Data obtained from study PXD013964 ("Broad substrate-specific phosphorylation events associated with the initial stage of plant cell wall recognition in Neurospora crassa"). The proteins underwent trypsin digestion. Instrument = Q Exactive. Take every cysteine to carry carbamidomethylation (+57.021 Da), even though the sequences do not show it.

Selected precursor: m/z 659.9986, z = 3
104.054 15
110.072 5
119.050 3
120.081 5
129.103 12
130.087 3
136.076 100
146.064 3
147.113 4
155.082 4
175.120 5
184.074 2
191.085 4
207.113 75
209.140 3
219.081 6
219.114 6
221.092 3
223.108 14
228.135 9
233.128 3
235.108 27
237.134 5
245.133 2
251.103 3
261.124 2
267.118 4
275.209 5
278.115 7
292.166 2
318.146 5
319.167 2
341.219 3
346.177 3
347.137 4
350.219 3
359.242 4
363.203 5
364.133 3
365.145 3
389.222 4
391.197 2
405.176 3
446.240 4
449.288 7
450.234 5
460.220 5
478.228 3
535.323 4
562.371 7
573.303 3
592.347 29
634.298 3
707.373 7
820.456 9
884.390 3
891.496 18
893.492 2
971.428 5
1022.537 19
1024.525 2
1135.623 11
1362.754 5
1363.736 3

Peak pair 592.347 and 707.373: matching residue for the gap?
The two peaks differ by 115.026; this matches aspartate (D), residue mass 115.027.

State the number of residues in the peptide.
18 residues.

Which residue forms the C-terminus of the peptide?
K, lysine.

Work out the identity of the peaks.
147.113 [y(1) +K]; 275.209 [y(2) +K]; 535.323 [y(4) +PY]; 592.347 [y(5) +G]; 707.373 [y(6) +D]; 820.456 [y(7) +L]; 891.496 [y(8) +A]; 1022.537 [y(9) +M]; 1135.623 [y(10) +L]; 1362.754 [y(13) +GGL]; 235.108 [b(2) +AY]; 129.103 [y(1)-H2O]; 130.087 [y(1)-NH3]; 207.113 [a(2)]; 155.082 [internal-GP]; 191.085 [internal-MS-CO]; 219.081 [internal-MS]; 221.092 [internal-YG]; 223.108 [internal-SY-CO]; 228.135 [internal-GGL]; 233.128 [internal-PY-CO]; 245.133 [internal-LM]; 251.103 [internal-SY]; 261.124 [internal-PY]; 278.115 [internal-YGG]; 292.166 [internal-YK]; 318.146 [internal-GPY]; 341.219 [internal-GGLL]; 365.145 [internal-SYGG]; 389.222 [internal-PYK]; 391.197 [internal-YGGL]; 446.240 [internal-GPYK]; 104.054 [Imm-M]; 136.076 [Imm-Y]

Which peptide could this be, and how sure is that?
AYMSYGGLLMALDGPYKK
Probability: 0.99

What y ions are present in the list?
y1, y2, y4, y5, y6, y7, y8, y9, y10 and y13.

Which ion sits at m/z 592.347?
The peak at m/z 592.347 is the ion y(5), which here means the last 5 residues (GPYKK), charge 1+.

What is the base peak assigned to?
The m/z 136.076 peak is Imm-Y, meaning the immonium ion of tyrosine.